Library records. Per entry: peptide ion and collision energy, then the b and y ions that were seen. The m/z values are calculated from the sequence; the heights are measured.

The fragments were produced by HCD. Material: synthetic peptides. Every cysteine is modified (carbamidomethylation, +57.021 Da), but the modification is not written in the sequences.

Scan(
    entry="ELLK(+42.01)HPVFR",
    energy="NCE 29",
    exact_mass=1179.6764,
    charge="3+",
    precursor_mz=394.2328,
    mass_to_charge=np.array([175.1190, 211.1315, 243.1339, 259.6579, 322.1874, 328.1874, 413.2401, 421.2558, 469.7822, 518.3085, 655.3674, 825.4730]),
    y=np.array([70, 20, 20, 260, 140, 300, 370, 260, 180, 1000, 300, 30]),
    annotation=["y1", "y3²⁺", "b2", "y4²⁺", "y2", "y5²⁺", "y6²⁺", "y3", "y7²⁺", "y4", "y5", "y6"]
)

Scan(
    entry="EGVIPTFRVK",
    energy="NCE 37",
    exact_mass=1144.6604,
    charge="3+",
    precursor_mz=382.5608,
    mass_to_charge=np.array([147.1128, 187.0713, 246.1812, 286.1397, 325.7029, 374.2292, 402.2823, 549.3508, 650.3984, 747.4512]),
    y=np.array([50, 50, 40, 20, 30, 270, 70, 470, 1000, 230]),
    annotation=["y1", "b2", "y2", "b3", "y5²⁺", "y6²⁺", "y3", "y4", "y5", "y6"]
)

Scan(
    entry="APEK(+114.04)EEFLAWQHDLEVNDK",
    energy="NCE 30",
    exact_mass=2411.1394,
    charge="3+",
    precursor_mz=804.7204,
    mass_to_charge=np.array([147.1128, 169.0972, 262.1397, 298.1397, 376.1827, 475.2511, 485.2354, 565.2798, 604.2937, 642.3044, 669.3203, 677.8229, 717.3777, 722.3488, 734.3650, 798.3628, 807.8992, 832.4047, 848.3917, 872.4205, 936.9418, 945.4312, 969.4636, 1058.0107, 1058.5153, 1097.5222, 1122.5320, 1129.5524, 1133.5242, 1283.6014, 1354.6385]),
    y=np.array([338, 203, 189, 95, 338, 243, 554, 81, 122, 284, 176, 162, 243, 68, 122, 122, 189, 419, 176, 176, 270, 149, 1000, 149, 594, 176, 216, 392, 95, 122, 149]),
    annotation=["y1", "b2", "y2", "b3", "y3", "y4", "y8²⁺", "b9²⁺", "y5", "y10²⁺", "b5", "y11²⁺", "y6", "b11²⁺", "y12²⁺", "b6", "y13²⁺", "y7", "b13²⁺", "y14²⁺", "y15²⁺", "b7", "y8", "y16²⁺", "b8", "y9", "y17²⁺", "b9", "b18²⁺", "y10", "y11"]
)

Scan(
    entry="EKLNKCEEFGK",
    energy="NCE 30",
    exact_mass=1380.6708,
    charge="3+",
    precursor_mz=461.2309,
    mass_to_charge=np.array([147.1128, 204.1343, 258.1448, 307.1870, 351.2027, 371.2289, 385.1629, 449.2104, 480.2453, 506.2318, 562.7739, 609.2878, 613.3668, 626.8214, 769.3185, 897.4135]),
    y=np.array([510, 790, 80, 90, 1000, 150, 180, 210, 700, 210, 110, 660, 80, 230, 900, 80]),
    annotation=["y1", "y2", "b2", "b5²⁺", "y3", "b3", "y6²⁺", "y7²⁺", "y4", "y8²⁺", "y9²⁺", "y5", "b5", "y10²⁺", "y6", "y7"]
)

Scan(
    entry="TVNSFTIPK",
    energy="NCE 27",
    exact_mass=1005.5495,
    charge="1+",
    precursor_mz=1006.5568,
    mass_to_charge=np.array([147.1128, 244.1656, 315.1663, 357.2496, 402.1983, 458.2973, 549.2667, 605.3657, 650.3144, 692.3978, 763.3985, 806.4407]),
    y=np.array([67, 489, 156, 378, 267, 533, 267, 178, 1000, 178, 778, 200]),
    annotation=["y1", "y2", "b3", "y3", "b4", "y4", "b5", "y5", "b6", "y6", "b7", "y7"]
)

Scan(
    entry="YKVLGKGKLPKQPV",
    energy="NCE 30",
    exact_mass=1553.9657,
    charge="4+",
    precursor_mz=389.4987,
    mass_to_charge=np.array([118.0863, 215.1390, 284.6763, 292.1656, 329.8832, 343.1976, 345.2209, 351.2256, 362.2341, 391.2340, 404.9324, 405.2658, 421.9431, 433.7766, 437.7791, 447.6186, 464.6414, 471.2926, 479.9695, 494.3211, 504.3181, 526.3348, 542.8475, 561.3395, 568.3453, 582.8768, 606.8950, 632.4110, 670.9243, 681.4294, 689.4344, 987.6349]),
    y=np.array([182, 1000, 309, 491, 146, 109, 73, 18, 18, 291, 273, 218, 55, 36, 127, 746, 109, 73, 127, 91, 73, 200, 18, 36, 273, 127, 273, 36, 36, 36, 36, 55]),
    annotation=["y1", "y2", "y5²⁺", "b2", "b9³⁺", "y3", "b6²⁺", "y10³⁺", "b10³⁺", "b3", "b11³⁺", "y7²⁺", "y12³⁺", "y8²⁺", "b8²⁺", "b12³⁺", "y13³⁺", "y4", "b13³⁺", "b9²⁺", "b4", "y10²⁺", "b10²⁺", "b5", "y5", "y11²⁺", "b11²⁺", "y12²⁺", "b12²⁺", "y6", "b6", "b9"]
)

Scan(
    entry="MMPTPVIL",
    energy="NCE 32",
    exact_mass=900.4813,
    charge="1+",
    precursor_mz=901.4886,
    mass_to_charge=np.array([245.1860, 263.0883, 344.2544, 360.1410, 441.3072, 461.1887, 542.3548, 558.2415, 639.4076, 657.3099]),
    y=np.array([590, 310, 40, 90, 1000, 60, 70, 50, 180, 70]),
    annotation=["y2", "b2", "y3", "b3", "y4", "b4", "y5", "b5", "y6", "b6"]
)

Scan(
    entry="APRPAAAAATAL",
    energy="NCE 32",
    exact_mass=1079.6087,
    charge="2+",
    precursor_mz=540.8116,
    mass_to_charge=np.array([132.1019, 169.0972, 203.1390, 282.6663, 304.1867, 318.1848, 325.1983, 353.7034, 375.2238, 389.2219, 439.7458, 475.2643, 493.2881, 564.3253, 635.3624, 706.3995, 777.4366, 878.4843, 949.5214]),
    y=np.array([228, 38, 456, 25, 114, 266, 51, 797, 38, 380, 329, 51, 76, 228, 823, 1000, 949, 544, 203]),
    annotation=["y1", "b2", "y2", "b6²⁺", "y3", "b7²⁺", "b3", "b8²⁺", "y4", "b9²⁺", "b10²⁺", "b11²⁺", "b5", "b6", "b7", "b8", "b9", "b10", "b11"]
)

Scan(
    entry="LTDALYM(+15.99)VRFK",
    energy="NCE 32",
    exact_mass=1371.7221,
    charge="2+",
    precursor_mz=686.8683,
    mass_to_charge=np.array([147.1128, 215.1390, 330.1660, 401.2031, 450.2823, 486.7704, 522.2889, 549.3508, 579.8024, 630.3263, 696.3862, 859.4495, 972.5335, 1043.5707, 1158.5975, 1226.6238, 1259.6453]),
    y=np.array([640, 390, 500, 500, 180, 140, 160, 160, 290, 350, 360, 1000, 470, 290, 530, 140, 180]),
    annotation=["y1", "b2", "b3", "b4", "y3", "y7²⁺", "y8²⁺", "y4", "y9²⁺", "y10²⁺", "y5", "y6", "y7", "y8", "y9", "b10", "y10"]
)

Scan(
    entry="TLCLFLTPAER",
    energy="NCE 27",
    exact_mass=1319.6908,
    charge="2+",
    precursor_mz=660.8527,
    mass_to_charge=np.array([175.1190, 215.1390, 375.1697, 472.2514, 488.2537, 553.7868, 573.2991, 635.3221, 686.3832, 748.4062, 833.4516, 849.4539, 946.5356, 1106.5663]),
    y=np.array([50, 190, 350, 470, 110, 190, 630, 90, 690, 30, 1000, 20, 460, 400]),
    annotation=["y1", "b2", "b3", "y4", "b4", "y9²⁺", "y5", "b5", "y6", "b6", "y7", "b7", "y8", "y9"]
)

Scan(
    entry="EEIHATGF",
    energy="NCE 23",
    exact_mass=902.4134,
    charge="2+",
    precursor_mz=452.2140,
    mass_to_charge=np.array([166.0863, 223.1077, 259.0925, 324.1554, 395.1925, 509.2354, 532.2514, 580.2725, 645.3355, 681.3203, 738.3417, 774.3781]),
    y=np.array([1000, 961, 78, 65, 26, 26, 130, 52, 273, 143, 182, 39]),
    annotation=["y1", "y2", "b2", "y3", "y4", "b4", "y5", "b5", "y6", "b6", "b7", "y7"]
)

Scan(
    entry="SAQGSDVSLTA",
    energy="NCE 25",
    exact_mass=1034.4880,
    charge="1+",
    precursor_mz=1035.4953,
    mass_to_charge=np.array([159.0764, 191.1026, 287.1350, 304.1867, 344.1565, 391.2187, 431.1885, 490.2871, 546.2155, 605.3141, 645.2839, 692.3461, 732.3159, 749.3676, 845.4000, 877.4261, 946.4476]),
    y=np.array([10, 10, 50, 20, 70, 30, 90, 30, 480, 30, 1000, 30, 500, 100, 590, 210, 580]),
    annotation=["b2", "y2", "b3", "y3", "b4", "y4", "b5", "y5", "b6", "y6", "b7", "y7", "b8", "y8", "b9", "y9", "b10"]
)

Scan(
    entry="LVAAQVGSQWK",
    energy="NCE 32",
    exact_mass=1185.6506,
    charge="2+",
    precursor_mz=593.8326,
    mass_to_charge=np.array([147.1128, 213.1598, 284.1969, 333.1921, 355.2340, 416.7192, 452.2378, 461.2507, 483.2926, 548.2827, 582.3610, 605.3042, 704.3726, 832.4312, 903.4683, 974.5054, 1073.5739]),
    y=np.array([40, 600, 290, 130, 50, 20, 20, 60, 50, 90, 20, 510, 410, 210, 320, 1000, 50]),
    annotation=["y1", "b2", "b3", "y2", "b4", "y7²⁺", "y8²⁺", "y3", "b5", "y4", "b6", "y5", "y6", "y7", "y8", "y9", "y10"]
)

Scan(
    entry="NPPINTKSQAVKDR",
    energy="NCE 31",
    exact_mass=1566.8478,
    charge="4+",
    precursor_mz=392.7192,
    mass_to_charge=np.array([175.1190, 209.6241, 259.1583, 290.1459, 294.6768, 309.1557, 311.1822, 344.8647, 358.7061, 382.8790, 383.2163, 402.2221, 418.2408, 420.5737, 422.2398, 426.7323, 452.9247, 465.2527, 466.2696, 485.2756, 490.7616, 516.7935, 517.3093, 573.8149, 588.3464, 630.3569, 678.8834, 716.4050, 803.4370, 931.5320, 1146.6226]),
    y=np.array([290, 30, 40, 160, 80, 20, 10, 10, 60, 30, 50, 1000, 590, 10, 290, 10, 300, 20, 230, 350, 10, 60, 400, 270, 610, 120, 160, 100, 230, 20, 20]),
    annotation=["y1", "y3²⁺", "y4²⁺", "y2", "y5²⁺", "b3", "y8³⁺", "y9³⁺", "y6²⁺", "y10³⁺", "b7²⁺", "y7²⁺", "y3", "y11³⁺", "b4", "b8²⁺", "y12³⁺", "b13³⁺", "y8²⁺", "y13³⁺", "b9²⁺", "y9²⁺", "y4", "y10²⁺", "y5", "y11²⁺", "y12²⁺", "y6", "y7", "y8", "y10"]
)